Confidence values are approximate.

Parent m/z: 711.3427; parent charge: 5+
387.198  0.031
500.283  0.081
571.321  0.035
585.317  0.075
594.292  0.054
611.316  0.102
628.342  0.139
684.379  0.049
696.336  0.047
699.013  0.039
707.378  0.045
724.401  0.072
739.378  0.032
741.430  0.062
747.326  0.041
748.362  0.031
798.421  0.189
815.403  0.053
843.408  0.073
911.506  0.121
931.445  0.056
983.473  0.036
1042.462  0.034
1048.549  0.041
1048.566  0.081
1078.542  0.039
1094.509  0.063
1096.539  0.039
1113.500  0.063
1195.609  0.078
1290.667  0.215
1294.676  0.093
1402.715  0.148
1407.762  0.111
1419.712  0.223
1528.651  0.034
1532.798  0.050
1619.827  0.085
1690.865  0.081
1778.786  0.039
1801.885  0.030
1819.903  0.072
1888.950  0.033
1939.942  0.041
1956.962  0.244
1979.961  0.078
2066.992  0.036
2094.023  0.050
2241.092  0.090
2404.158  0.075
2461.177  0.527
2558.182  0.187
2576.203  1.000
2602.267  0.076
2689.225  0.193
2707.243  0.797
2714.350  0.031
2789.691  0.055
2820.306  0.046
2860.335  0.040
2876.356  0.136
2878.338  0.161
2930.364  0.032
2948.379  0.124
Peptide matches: no confident match

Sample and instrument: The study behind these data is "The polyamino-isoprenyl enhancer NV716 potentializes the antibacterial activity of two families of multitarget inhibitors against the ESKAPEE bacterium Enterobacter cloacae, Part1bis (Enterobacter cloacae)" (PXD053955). Taxon: Enterobacter cloacae. Conditions of this sample: strain: ATCC 23355; material: cell lysate; extract: streptavidin enrichment of click-labelled proteins. Proteins were subjected to digestion with trypsin. What were the spectra measured on? Q Exactive Plus. Where isotope peaks gave a fragment's charge, it was converted to its singly charged m/z.